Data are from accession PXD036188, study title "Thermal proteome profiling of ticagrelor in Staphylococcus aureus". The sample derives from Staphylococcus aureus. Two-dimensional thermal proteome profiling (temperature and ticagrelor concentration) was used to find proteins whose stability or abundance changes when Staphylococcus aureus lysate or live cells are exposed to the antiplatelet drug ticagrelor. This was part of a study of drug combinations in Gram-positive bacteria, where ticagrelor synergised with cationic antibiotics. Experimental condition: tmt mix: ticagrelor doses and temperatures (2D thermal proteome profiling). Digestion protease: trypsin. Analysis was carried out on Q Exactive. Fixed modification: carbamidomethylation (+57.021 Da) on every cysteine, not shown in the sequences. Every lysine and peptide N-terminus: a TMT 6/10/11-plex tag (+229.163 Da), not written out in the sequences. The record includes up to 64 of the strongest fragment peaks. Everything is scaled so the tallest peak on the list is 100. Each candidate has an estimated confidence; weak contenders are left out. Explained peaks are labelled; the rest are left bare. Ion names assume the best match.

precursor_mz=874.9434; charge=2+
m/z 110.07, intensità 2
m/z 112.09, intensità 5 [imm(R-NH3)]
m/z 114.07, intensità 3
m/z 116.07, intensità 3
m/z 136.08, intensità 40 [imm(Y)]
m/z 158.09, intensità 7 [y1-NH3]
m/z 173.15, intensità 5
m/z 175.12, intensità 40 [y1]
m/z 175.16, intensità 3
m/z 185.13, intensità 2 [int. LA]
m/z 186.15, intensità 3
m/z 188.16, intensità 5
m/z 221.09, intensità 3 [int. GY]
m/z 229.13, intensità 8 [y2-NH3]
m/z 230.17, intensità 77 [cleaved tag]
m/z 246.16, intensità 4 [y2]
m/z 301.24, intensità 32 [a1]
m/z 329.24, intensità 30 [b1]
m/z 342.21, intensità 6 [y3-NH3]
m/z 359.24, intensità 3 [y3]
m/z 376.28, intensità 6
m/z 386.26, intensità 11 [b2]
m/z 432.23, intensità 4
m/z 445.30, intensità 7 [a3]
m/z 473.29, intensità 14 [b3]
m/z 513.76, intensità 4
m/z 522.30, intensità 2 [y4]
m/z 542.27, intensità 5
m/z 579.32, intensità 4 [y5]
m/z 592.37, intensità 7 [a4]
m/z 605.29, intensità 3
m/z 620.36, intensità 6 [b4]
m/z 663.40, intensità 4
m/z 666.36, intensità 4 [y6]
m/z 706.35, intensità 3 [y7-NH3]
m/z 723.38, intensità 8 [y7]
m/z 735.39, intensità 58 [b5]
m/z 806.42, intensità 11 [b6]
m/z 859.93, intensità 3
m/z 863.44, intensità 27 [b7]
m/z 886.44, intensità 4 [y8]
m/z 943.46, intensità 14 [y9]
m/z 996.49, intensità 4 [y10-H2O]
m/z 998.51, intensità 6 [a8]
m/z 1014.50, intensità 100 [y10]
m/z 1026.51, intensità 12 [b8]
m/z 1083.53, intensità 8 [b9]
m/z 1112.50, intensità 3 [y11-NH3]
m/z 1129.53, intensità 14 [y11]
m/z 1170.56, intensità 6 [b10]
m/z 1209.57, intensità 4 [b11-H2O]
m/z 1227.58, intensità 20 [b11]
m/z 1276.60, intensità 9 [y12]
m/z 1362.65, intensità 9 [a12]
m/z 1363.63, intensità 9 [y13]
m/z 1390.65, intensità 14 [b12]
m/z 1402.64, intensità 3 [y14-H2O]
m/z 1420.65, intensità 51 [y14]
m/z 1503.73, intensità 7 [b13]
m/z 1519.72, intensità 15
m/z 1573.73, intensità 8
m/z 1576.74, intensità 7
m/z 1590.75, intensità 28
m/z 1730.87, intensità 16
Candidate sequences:
- VGSFDAGYGSGYLAR	99%
Calculated mass: 1747.8732 Da
Intensity explained: 85%
Bond coverage: 14 of 14
Species: Staphylococcus aureus
Neutral mass: 1747.872 Da
Residues the ladder does not order: none